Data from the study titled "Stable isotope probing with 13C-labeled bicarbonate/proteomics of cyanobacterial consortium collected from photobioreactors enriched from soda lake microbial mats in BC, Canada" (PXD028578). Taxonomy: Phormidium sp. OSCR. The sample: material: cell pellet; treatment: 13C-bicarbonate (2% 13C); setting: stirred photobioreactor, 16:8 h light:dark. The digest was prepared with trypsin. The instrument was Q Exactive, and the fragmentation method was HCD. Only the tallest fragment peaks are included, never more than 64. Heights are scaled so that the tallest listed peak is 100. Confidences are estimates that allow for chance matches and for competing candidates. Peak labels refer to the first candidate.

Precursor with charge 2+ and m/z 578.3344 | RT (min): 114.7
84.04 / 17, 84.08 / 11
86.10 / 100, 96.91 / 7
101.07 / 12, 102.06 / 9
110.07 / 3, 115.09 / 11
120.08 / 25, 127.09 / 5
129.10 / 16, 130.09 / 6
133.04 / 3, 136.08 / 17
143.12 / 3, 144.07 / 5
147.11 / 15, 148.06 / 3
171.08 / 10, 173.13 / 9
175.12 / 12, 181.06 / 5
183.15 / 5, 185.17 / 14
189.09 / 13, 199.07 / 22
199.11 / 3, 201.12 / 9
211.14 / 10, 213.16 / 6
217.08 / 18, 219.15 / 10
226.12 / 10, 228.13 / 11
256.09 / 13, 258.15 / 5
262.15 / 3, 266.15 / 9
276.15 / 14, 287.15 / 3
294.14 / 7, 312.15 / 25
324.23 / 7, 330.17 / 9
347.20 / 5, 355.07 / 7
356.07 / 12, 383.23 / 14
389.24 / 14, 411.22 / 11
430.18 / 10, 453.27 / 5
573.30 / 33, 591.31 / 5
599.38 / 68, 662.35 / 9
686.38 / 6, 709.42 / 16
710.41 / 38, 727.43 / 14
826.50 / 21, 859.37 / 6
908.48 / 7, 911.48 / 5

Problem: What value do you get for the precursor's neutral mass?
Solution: Result 1154.654 Da; calc: (m/z − 1.00728) × 2.

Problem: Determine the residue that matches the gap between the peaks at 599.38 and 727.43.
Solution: The match is glutamine (Q): gap 128.05, residue mass 128.06.

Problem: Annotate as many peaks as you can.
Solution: 84.04 (imm E-H2O); 84.08 (imm K-NH3); 86.10 (imm L/I); 101.07 (imm Q); 102.06 (a(1)); 129.10 (y(1)-H2O); 130.09 (y(1)-NH3); 147.11 (y(1)); 173.13 (internal SL-CO); 183.15 (internal PI-CO); 185.17 (internal LV-CO); 189.09 (a(2)); 199.07 (b(2)-H2O); 201.12 (internal SL); 211.14 (internal PI); 213.16 (internal LV); 217.08 (b(2)); 226.12 (internal QP); 228.13 (internal VQ); 258.15 (y(2)-H2O); 276.15 (y(2)); 312.15 (b(3)-H2O); 324.23 (internal PII); 330.17 (b(3)); 389.24 (y(3)); 411.22 (b(4)-H2O); 453.27 (internal PIIE); 599.38 (y(5)); 709.42 (y(6)-H2O); 710.41 (y(6)-NH3); 727.43 (y(6)); 826.50 (y(7))

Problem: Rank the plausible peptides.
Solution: ESLVQPIIEK
Estimated confidence: high, 99%

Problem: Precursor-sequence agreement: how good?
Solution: From the calculated m/z, 578.3346, an error of -0.4 ppm follows.

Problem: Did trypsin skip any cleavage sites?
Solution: No.